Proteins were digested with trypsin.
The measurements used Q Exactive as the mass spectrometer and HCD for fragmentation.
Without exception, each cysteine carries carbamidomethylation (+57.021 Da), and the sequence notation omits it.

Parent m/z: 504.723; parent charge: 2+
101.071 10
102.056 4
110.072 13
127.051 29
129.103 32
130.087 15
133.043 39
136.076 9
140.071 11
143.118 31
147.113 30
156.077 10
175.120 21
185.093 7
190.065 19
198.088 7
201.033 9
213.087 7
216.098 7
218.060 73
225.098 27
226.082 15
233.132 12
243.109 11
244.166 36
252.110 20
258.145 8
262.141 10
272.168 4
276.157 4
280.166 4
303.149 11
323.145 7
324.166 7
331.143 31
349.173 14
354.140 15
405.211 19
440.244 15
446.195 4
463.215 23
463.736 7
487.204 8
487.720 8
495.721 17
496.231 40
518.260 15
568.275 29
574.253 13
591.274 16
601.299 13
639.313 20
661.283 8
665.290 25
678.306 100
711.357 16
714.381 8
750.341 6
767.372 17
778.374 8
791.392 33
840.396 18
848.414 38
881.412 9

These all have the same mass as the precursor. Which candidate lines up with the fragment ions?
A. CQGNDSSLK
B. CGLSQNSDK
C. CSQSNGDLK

B, sequence CGLSQNSDK.

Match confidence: near certain, 99%
Annotation:
147.113 y1
262.141 y2
349.173 y3
463.215 y4
591.274 y5
678.306 y6
791.392 y7
848.414 y8
218.060 b2
331.143 b3
129.103 y1-H2O
130.087 y1-NH3
574.253 y5-NH3
661.283 y6-NH3
133.043 a1
190.065 a2
303.149 a3
495.721 parent-H2O(2+)
198.088 int. SQ-H2O
216.098 int. SQ
243.109 int. QN
258.145 int. GLS
101.071 imm. Q